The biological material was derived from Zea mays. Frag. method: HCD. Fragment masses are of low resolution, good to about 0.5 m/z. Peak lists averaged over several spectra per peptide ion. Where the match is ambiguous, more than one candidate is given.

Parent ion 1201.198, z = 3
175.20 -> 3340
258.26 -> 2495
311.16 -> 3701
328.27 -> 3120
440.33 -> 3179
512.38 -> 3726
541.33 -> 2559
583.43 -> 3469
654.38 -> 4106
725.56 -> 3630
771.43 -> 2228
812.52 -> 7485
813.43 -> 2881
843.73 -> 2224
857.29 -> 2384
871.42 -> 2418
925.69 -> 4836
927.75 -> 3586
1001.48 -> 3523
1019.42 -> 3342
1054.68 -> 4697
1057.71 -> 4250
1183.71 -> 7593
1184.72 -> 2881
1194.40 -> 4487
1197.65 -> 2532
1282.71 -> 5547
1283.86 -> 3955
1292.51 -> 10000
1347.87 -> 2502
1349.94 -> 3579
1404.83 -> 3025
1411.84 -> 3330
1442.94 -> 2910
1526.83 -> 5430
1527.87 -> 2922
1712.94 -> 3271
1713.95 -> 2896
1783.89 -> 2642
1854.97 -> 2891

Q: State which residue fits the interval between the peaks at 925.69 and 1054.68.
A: The gap amounts to 128.99; the matching residue is glutamate (E) at residue mass 129.04.

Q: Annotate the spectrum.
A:
y1 +R 175.20
y4 +SHL 512.38
y5 +A 583.43
y6 +A 654.38
y7 +A 725.56
y8 +S 812.52
y9 +L 925.69
y10 +E 1054.68
y11 +E 1183.71
y12 +V 1282.71
y13 +E 1411.84
y14 +D 1526.83
y15 +W 1712.94
y15++ 857.29
y16 +A 1783.89
y17 +A 1854.97
y17++ 927.75
y19++ +C(+57.02)V 1057.71
y22++ +SGE 1194.40
y24++ +PV 1292.51
y25++ +D 1349.94
y27++ +AD 1442.94
b3 +QAQ 328.27
b9 1019.42
b5-NH3 541.33
b7-H2O 771.43
b9-H2O 1001.48
b11-H2O 1197.65
y8 isotope 813.43
y11 isotope 1184.72
y12 isotope 1283.86
y14 isotope 1527.87
y15 isotope 1713.95

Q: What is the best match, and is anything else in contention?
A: QAQETC(+57.02)ADDPVSGEC(+57.02)VAAWDEVEELSAAASHLR [very strong, 99%]